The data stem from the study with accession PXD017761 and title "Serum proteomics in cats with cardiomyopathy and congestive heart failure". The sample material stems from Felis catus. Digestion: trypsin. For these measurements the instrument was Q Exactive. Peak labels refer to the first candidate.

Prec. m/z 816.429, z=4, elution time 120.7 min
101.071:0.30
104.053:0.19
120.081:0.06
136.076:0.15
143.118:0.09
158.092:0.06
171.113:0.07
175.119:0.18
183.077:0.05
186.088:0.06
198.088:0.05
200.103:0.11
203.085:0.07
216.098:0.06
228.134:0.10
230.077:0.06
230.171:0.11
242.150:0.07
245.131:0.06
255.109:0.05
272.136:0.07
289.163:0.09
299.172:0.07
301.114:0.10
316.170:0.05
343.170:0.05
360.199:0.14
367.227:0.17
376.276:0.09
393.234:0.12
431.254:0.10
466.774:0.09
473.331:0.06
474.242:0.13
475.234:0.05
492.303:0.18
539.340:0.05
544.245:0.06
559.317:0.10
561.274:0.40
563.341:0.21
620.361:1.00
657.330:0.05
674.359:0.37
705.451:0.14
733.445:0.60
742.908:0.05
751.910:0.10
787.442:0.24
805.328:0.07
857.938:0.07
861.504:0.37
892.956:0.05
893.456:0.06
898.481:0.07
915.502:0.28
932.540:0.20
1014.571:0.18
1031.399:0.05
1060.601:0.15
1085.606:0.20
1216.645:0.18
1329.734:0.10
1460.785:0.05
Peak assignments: 175.119 [y1+ +R], 289.163 [y2+ +N], 360.199 [y3+ +A], 474.242 [y4+ +N], 561.274 [y5+ +S], 674.359 [y6+ +L], 787.442 [y7+ +L], 915.502 [y8+ +Q], 1014.571 [y9+ +V], 1085.606 [y10+ +A], 1216.645 [y11+ +M], 1329.734 [y12+ +L], 1460.785 [y13+ +M], 393.234 [b1+ +(tmt)-Y], 492.303 [b2+ +V], 563.341 [b3+ +A], 620.361 [b4+ +G], 733.445 [b5+ +I], 861.504 [b6+ +Q], 932.540 [b7+ +A], 1060.601 [b8+ +Q], 158.092 [y1-NH3+], 272.136 [y2-NH3+], 343.170 [y3-NH3+], 544.245 [y5-NH3+], 657.330 [y6-NH3+], 898.481 [y8-NH3+], 705.451 [a5+], 143.118 [VA-CO internal], 171.113 [VA internal], 186.088 [QG internal], 198.088 [TN-H2O internal], 200.103 [QA internal], 203.085 [AM internal], 216.098 [TN internal], 228.134 [NI internal], 230.077 [ND internal], 242.150 [IQ internal], 245.131 [ML internal], 299.172 [GIQ internal], 301.114 [NDA internal], 316.170 [AML internal], 101.071 [imm(Q)], 104.053 [imm(M)], 136.076 [imm(Y)], 230.171 [tag ion]
Call: (tmt)-YVAGIQAQGGTNINDAMLMAVQLLSNANR [0.99]
Formula: C136[13C]4H233N40[15N]O44S2; Calculated mass: 3261.6801 Da; Intensity explained: 85%; Bonds covered: 21 of 28; Organism: Felis catus; Observed mass: 3261.687 Da; Order taken from the database: G9-A16